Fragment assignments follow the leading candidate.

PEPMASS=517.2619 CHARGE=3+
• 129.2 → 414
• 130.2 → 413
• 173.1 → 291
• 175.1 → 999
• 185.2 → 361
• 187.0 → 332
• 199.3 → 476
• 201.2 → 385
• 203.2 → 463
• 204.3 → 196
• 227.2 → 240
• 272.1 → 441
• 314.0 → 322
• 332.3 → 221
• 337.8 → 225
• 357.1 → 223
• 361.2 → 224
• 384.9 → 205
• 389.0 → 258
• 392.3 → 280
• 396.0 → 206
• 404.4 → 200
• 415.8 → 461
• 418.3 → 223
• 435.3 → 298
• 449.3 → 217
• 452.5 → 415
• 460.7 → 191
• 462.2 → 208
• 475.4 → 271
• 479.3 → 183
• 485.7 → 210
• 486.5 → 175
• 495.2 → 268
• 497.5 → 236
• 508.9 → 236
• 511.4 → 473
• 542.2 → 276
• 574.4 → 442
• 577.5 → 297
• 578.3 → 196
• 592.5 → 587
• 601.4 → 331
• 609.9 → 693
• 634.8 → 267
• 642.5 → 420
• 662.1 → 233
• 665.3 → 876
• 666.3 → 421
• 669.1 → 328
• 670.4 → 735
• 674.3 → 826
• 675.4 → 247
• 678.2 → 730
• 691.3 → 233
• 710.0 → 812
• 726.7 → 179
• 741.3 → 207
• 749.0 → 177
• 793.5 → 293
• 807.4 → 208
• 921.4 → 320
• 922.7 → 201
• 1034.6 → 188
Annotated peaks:
m/z 479.3: y5
m/z 665.3: y7 +AD
m/z 793.5: y8 +K
m/z 921.4: y9 +Q
m/z 1034.6: y10 +I
m/z 574.4: y11^2 +L
m/z 609.9: y12^2 +A
m/z 710.0: y14^2 +AE
m/z 203.2: b2 +MA
m/z 332.3: b3 +E
m/z 462.2: y5-NH3
m/z 508.9: y10-H2O^2
m/z 175.1: a2
m/z 674.3: y13^2 or b13^2
m/z 511.4: p-H2O^3
m/z 666.3: y7 13C
Top hit: MAEALIQKADAM[Oxidation]GGK - 0.99
Modified residues: oxidation on M12 | Formula: C64H112N18O22S2 | Precursor mass error: -0.1 ppm | Explained intensity: 35% | Bonds covered: 9 of 14 | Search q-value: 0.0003 | Species: Methylorubrum extorquens | Measured neutral mass: 1548.764 Da | Order not shown by the fragments: A9-D10, A11-K15

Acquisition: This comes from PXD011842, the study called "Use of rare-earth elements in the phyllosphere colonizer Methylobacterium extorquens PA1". In terms of species, the sample is from Methylorubrum extorquens PA1. Experimental condition: strain: PA1; material: bacterial cells. The protease here was trypsin. The instrument in this experiment was Orbitrap Fusion; ions were fragmented by HCD. The fragment scans are low resolution (about ±0.5 m/z).